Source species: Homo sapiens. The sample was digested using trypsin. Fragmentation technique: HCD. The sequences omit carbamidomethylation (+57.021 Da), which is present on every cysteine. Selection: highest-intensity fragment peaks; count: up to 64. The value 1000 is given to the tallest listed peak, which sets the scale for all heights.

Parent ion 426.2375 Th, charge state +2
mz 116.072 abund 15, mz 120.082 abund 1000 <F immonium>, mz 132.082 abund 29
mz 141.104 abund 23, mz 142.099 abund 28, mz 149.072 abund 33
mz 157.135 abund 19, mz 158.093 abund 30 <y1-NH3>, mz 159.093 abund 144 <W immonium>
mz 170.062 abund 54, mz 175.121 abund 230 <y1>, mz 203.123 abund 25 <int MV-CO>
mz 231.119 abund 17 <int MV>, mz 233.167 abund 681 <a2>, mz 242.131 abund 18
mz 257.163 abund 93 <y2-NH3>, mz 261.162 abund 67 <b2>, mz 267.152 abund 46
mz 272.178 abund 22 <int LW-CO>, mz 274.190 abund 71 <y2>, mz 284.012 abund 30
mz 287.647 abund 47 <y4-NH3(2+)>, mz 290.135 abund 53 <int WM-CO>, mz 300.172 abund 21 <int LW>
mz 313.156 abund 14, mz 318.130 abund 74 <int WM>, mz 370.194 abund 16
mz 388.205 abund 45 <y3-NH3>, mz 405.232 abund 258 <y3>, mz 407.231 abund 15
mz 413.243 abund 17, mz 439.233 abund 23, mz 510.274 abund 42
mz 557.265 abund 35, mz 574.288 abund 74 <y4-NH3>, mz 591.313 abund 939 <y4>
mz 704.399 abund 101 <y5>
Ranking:
1. FLWMVR (prob. 99%)
Mods: none; Calculated monoisotopic mass: 850.4524 Da; Precursor error: +9.5 ppm; Explained intensity: 90%; Neutral mass: 850.460 Da